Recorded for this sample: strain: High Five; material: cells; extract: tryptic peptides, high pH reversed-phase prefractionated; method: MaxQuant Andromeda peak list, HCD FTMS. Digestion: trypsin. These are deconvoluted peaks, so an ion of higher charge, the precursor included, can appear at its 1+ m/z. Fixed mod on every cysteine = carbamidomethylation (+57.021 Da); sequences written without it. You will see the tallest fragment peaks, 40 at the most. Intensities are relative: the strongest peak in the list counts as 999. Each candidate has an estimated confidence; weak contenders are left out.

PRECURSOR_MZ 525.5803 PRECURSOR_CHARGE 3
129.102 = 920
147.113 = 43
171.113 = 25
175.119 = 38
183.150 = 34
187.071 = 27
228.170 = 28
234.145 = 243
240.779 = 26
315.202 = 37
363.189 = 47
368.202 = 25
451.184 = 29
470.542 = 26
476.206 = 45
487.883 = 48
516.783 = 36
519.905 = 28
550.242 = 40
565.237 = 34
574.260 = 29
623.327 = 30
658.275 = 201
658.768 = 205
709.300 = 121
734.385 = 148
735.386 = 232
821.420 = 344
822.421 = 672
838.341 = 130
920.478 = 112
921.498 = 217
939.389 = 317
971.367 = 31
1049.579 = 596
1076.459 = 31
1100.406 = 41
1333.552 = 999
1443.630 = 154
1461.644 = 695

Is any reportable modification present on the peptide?
No, there is none to report.

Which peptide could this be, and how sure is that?
1) IKGEAHTEWCESK, probability 99%

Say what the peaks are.
129.102 y1-H2O+; 147.113 y1+; 187.071 int. GE; 234.145 y2+; 363.189 y3+; 487.883 y12+++; 519.905 prec-NH3+++; 565.237 y9-H2O++; 658.275 y11-H2O++; 658.768 y11-NH3++; 709.300 y5+; 838.341 y6+; 939.389 y7+; 1333.552 y11+; 1443.630 y12-H2O+; 1461.644 y12+